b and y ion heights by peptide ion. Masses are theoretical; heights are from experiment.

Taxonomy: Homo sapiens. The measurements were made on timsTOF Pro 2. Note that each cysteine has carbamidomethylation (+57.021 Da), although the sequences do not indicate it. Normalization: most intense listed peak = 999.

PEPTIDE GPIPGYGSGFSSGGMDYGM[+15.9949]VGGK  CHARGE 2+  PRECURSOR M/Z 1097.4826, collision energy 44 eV
360.224	692	y4
585.303	709	b6
642.325	502	b7
1020.479	355	b11
1107.510	999	b12
1467.621	77	b16

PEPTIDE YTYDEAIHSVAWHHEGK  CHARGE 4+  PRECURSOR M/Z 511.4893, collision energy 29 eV
333.177	691	y3
594.289	350	y10^2+
607.295	470	y5
650.831	847	y11^2+
718.828	999	b12^2+
750.871	599	y13^2+
808.384	861	y14^2+
864.411	750	y7
963.480	502	y8
1187.570	442	y10

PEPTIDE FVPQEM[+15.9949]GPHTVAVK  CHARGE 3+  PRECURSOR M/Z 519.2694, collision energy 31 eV
247.144	588	b2
317.218	723	y3
416.287	421	y4
517.334	432	y5
606.806	498	y11^2+
620.295	588	b11^2+
654.393	392	y6
655.332	999	y12^2+
655.814	381	b12^2+
705.348	378	b13^2+
748.333	683	b6
751.446	534	y7
805.355	392	b7
808.468	418	y8
955.503	618	y9
1084.546	182	y10

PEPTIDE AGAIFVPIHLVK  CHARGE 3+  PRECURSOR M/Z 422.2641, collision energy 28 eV
476.803	851	y8^2+
496.324	559	y4
609.408	481	y5
706.461	999	y6
805.529	393	y7
952.598	559	y8

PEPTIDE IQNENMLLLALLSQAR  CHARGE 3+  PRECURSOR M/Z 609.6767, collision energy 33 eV
356.193	410	b3
461.247	999	y4
485.235	380	b4
574.331	742	y5
599.278	436	b5
687.415	369	y6
730.319	324	b6
736.419	574	y13^2+
758.452	354	y7
843.403	246	b7
857.469	451	y15^2+
871.536	496	y8
956.487	399	b8

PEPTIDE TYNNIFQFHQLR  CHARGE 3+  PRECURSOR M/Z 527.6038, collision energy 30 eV
288.203	955	y2
379.161	648	b3
416.262	732	y3
488.262	851	y7^2+
553.320	638	y4
601.825	999	y9^2+
658.847	950	y10^2+
700.389	257	y5
828.448	297	y6
881.415	317	b7
975.516	712	y7

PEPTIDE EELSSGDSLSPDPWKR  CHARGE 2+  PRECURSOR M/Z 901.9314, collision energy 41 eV
259.092	625	b2
303.214	753	y2
586.346	999	y4
718.289	620	b7
798.426	266	y6
805.321	379	b8
885.458	440	y7
998.542	353	y8
1005.437	666	b10
1085.574	271	y9
1102.490	128	b11
1217.517	440	b12
1344.654	323	y12
1431.686	394	y13

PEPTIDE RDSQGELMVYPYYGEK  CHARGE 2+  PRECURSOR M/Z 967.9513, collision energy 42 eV
333.177	999	y3
496.240	811	y4
673.290	514	b6
756.356	599	y6
917.415	714	b8
919.420	588	y7
1016.483	725	b9
1179.546	360	b10

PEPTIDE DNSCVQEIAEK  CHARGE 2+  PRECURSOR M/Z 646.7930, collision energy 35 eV
276.155	363	y2
317.109	825	b3
347.193	594	y3
460.277	801	y4
477.140	500	b4
576.208	358	b5
589.319	594	y5
717.378	999	y6
816.446	589	y7
833.309	108	b7
946.393	391	b8
976.477	400	y8
1063.509	382	y9